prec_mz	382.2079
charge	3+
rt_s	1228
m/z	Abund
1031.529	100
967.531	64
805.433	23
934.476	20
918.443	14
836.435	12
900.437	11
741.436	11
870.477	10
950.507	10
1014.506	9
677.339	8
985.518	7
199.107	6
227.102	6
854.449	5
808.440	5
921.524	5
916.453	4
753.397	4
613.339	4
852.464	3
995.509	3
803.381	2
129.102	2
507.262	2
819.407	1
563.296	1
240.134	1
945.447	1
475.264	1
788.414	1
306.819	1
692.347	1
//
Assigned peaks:
mz,ion
199.107,int PE-CO
227.102,int PE
507.262,b(8)++
563.296,y(4)
613.339,y(5)-CH4SO
677.339,y(5)
741.436,y(6)-CH4SO
753.397,int PEKNRQ
788.414,y(6)-NH3
805.433,y(6)
870.477,y(7)-CH4SO
934.476,y(7)
967.531,y(8)-CH4SO
995.509,b(8)-H2O
1014.506,y(8)-NH3
1031.529,y(8)
Hits: {"LPEKNRQM[Oxidation]L": "confident"}
Modifications: oxidation on M8
Elemental formula: C48H85N15O15S
Error: -4.5 ppm
Backbone bonds with an ion: 6 of 8
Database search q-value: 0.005
Protein: Rho GTPase-activating protein 26 (ARHGAP26, Q9UNA1)
Position in protein: 496-504
Protein's organism: Homo sapiens
Measured neutral mass: 1143.602 Da

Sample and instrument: Taxonomy: Homo sapiens. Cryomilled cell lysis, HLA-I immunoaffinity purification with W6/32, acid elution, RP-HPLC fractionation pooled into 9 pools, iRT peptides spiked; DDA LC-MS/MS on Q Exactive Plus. Conditions of this sample: strain: C1R.B*07:02; material: B-lymphoblastoid cells; genotype: transfected with HLA-B*07:02; treatment: uninfected; extract: HLA class I peptides immunopurified with W6/32 antibody; fraction: pool 2. The peptides were measured without protease digestion.